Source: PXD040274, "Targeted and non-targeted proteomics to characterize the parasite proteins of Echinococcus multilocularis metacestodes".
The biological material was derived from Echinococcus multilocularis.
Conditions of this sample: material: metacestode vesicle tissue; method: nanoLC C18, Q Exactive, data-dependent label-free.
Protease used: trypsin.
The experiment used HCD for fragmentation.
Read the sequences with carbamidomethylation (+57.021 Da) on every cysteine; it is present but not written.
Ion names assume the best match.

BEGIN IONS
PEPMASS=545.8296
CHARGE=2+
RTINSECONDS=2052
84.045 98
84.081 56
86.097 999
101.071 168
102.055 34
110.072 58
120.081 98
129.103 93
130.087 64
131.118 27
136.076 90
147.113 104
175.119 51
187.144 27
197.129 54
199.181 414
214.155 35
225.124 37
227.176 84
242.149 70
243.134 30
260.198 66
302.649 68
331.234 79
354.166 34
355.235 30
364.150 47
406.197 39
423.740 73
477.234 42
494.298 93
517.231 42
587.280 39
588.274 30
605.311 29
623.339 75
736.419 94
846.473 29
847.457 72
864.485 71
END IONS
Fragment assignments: 147.113: y1; 260.198: y2; 331.234: y3; 494.298: y4; 623.339: y5; 736.419: y6; 864.485: y7; 227.176: b2; 355.235: b3; 129.103: y1-H2O; 130.087: y1-NH3; 846.473: y7-H2O; 847.457: y7-NH3; 423.740: y7-H2O++; 199.181: a2; 214.155: int(LQ-CO); 225.124: int(IE-H2O); 242.149: int(LQ); 243.134: int(IE); 364.150: int(EYA); 406.197: int(IEY); 477.234: int(IEYA); 84.045: Imm-E-H2O; 84.081: Imm-K-NH3; 86.097: Imm-L/I; 101.071: Imm-Q; 102.055: Imm-E; 136.076: Imm-Y
Assignment: LLQIEYALK (high)
PTMs: none
Chemical formula: C52H87N11O14
Monoisotopic mass: 1089.6434 Da
Error: +1.1 ppm
Explained intensity: 85%
Backbone bonds with an ion: 7 of 8
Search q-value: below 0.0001
From protein: Proteasome subunit alpha type (EmuJ_001120300, A0A068YF74)
Residues: 18-26
Taxon: Echinococcus multilocularis
Neutral mass: 1089.645 Da